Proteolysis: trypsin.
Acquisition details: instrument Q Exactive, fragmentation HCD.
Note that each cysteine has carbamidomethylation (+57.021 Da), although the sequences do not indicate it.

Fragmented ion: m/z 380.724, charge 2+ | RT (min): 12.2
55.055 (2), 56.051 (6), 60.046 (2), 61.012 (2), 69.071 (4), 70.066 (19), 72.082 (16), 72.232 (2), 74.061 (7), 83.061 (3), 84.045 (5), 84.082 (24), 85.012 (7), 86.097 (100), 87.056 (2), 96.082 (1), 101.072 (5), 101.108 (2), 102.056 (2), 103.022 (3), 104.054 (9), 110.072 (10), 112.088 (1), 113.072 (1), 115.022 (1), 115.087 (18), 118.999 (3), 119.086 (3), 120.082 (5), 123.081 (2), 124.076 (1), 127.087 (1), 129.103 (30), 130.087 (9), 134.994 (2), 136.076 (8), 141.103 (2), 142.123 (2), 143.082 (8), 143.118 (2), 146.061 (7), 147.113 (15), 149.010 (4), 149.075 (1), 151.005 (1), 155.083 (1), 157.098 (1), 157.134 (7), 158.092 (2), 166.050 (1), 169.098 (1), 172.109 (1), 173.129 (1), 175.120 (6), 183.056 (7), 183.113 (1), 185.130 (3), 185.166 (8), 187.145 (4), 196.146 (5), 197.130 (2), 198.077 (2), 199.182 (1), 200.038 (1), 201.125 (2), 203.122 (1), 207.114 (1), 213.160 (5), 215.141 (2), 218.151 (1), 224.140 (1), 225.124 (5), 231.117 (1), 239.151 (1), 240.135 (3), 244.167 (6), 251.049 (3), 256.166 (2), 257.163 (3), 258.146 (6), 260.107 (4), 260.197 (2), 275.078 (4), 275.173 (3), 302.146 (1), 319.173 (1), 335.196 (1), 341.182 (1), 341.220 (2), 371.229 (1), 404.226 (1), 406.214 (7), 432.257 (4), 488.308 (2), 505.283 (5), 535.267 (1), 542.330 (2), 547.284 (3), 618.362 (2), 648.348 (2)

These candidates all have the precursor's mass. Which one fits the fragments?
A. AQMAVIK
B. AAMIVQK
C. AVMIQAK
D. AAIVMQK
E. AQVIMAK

Select D (AAIVMQK). Counting the matched b and y ions gives 2 for A, 5 for B, 2 for C, 7 for D and 2 for E.

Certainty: probable
Peak identities: {"y1": 147.11, "y2": 275.17, "y3": 406.21, "y4": 505.28, "y5": 618.36, "b2": 143.08, "b3": 256.17, "y1-H2O": 129.10, "y1-NH3": 130.09, "y2-H2O": 257.16, "y2-NH3": 258.15, "a2": 115.09, "immonium V": 72.08, "immonium Q-NH3": 84.05, "immonium K-NH3": 84.08, "immonium L/I": 86.10, "immonium Q": 101.07, "immonium K": 101.11, "immonium M": 104.05}